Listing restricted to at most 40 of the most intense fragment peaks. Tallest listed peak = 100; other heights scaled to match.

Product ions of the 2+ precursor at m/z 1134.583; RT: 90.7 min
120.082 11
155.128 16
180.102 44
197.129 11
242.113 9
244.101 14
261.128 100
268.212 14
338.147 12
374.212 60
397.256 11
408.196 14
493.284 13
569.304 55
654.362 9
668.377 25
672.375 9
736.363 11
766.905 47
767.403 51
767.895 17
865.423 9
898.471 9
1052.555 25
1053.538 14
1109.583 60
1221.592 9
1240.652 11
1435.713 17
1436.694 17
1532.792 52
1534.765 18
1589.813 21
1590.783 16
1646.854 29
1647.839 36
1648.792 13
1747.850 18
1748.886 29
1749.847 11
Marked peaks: 120.082 Imm-F, 155.128 y1, 197.129 b2-CH4SO, 261.128 b2, 268.212 y2, 374.212 b3, 397.256 y3, 408.196 internal-M[+15.9949]LF, 569.304 y5, 668.377 y6, 672.375 b7-CH4SO, 736.363 b7, 766.905 y15++, 767.403 y15++ 13C, 898.471 y8, 1052.555 y10, 1109.583 y11, 1532.792 y15, 1589.813 y16, 1646.854 y17
First choice: IM[+15.9949]LFTGGPPTQGPGMVVGDELK[+8.0142]
Certainty: 0.99
Molecular formula: C94[13C]6H162N22[15N]2O31S2
Explained intensity: 65%
Cleavages seen: 13 of 21
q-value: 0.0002
Protein: Protein transport protein Sec23B (SEC23B, Q15437)
Residues whose order the peaks leave open: I1-M2, F4-T5, P8-Q11, P13-G14, M15-V16, G18-D19

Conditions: Organism of origin: Homo sapiens. Experimental condition: strain: SNU-16; material: cells; health: stomach cancer; fraction: fraction 6. Peptides were produced with trypsin as the protease. Peptides were fragmented with HCD and the spectra were recorded on Q Exactive.